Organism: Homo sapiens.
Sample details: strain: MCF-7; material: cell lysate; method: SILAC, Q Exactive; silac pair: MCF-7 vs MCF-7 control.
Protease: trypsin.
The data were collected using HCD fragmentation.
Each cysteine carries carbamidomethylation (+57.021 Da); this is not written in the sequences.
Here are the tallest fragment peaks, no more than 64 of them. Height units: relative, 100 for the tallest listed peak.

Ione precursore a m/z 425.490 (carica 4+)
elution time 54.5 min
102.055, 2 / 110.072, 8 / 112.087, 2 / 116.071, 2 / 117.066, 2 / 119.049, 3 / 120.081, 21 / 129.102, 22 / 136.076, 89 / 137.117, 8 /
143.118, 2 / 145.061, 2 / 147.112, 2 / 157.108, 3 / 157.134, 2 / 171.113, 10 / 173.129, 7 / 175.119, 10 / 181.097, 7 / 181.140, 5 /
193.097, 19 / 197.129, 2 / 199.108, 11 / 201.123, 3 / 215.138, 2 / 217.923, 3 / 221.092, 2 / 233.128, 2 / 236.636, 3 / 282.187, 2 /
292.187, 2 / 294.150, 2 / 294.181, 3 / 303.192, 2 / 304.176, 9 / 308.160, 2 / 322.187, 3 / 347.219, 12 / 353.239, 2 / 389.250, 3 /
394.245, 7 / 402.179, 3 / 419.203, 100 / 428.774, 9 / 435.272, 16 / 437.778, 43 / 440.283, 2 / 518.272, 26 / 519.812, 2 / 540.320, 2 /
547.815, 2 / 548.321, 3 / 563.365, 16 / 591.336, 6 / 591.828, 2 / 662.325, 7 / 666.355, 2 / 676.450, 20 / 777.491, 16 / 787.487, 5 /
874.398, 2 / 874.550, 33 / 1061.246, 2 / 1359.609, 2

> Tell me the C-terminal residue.
Arginine, R.

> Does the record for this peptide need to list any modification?
No, none.

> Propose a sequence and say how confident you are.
{"RFDVSGYPTLKIFR": "99%"}

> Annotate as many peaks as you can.
175.119 y1, 322.187 y2, 435.272 y3, 563.365 y4, 282.187 y4++, 676.450 y5, 777.491 y6, 389.250 y6++, 874.550 y7, 437.778 y7++, 292.187 y7+++, 547.815 y9++, 591.336 y10++, 304.176 b2, 419.203 b3, 518.272 b4, 662.325 b6, 157.108 y1-H2O, 428.774 y7-H2O++, 402.179 b3-NH3, 294.150 b5-H2O++, 117.066 internal-SG-CO, 145.061 internal-SG, 171.113 internal-PT-CO, 181.097 internal-PT-H2O, 193.097 internal-GY-CO, 197.129 internal-TL-H2O, 199.108 internal-PT, 215.138 internal-TL, 221.092 internal-GY, 440.283 internal-PTLK, 112.087 Imm-R-NH3, 120.081 Imm-F, 136.076 Imm-Y, 548.321 y9++ isotope